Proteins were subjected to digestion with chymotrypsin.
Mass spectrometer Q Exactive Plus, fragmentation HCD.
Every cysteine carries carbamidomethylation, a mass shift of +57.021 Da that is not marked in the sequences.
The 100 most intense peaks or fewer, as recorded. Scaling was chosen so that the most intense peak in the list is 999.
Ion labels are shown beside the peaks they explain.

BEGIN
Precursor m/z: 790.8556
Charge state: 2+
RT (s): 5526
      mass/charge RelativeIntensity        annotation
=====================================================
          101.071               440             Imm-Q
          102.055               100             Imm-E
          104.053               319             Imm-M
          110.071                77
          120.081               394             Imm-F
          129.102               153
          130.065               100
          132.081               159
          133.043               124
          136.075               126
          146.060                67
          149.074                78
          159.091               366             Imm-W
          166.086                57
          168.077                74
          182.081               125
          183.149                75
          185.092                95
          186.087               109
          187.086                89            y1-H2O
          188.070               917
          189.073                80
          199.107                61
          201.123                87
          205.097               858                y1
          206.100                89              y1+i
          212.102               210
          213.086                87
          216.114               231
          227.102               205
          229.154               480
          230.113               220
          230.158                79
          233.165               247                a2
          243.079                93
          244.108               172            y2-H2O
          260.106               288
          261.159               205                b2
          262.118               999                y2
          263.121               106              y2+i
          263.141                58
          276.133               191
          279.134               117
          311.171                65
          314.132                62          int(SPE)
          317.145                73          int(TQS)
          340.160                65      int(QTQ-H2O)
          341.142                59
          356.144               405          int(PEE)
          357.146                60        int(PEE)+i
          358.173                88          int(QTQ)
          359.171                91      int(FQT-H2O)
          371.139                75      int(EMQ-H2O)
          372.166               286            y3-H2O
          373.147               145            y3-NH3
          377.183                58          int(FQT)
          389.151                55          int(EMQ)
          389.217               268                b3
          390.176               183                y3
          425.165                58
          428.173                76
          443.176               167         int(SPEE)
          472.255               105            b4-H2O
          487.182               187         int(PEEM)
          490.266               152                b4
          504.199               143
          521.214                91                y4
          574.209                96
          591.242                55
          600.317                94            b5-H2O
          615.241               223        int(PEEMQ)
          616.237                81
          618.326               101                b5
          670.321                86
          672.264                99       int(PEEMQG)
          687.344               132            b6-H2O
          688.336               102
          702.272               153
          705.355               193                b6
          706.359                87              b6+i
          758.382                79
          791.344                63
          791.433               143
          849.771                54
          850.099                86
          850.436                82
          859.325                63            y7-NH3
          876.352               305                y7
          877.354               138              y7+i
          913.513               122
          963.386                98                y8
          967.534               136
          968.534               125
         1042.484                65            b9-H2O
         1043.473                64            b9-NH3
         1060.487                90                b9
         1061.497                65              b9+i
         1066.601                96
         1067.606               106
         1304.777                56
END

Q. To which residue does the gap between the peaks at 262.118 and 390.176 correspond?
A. A difference of 128.058 is observed; it matches glutamine (Q), residue mass 128.059.

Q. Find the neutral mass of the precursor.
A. 1579.697 Da, obtained as 2 × (m/z − 1.00728).

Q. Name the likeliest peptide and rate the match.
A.
  LFQTQSPEEMQGW: 0.99

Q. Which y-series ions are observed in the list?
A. y1, y2, y3, y4, y7 and y8.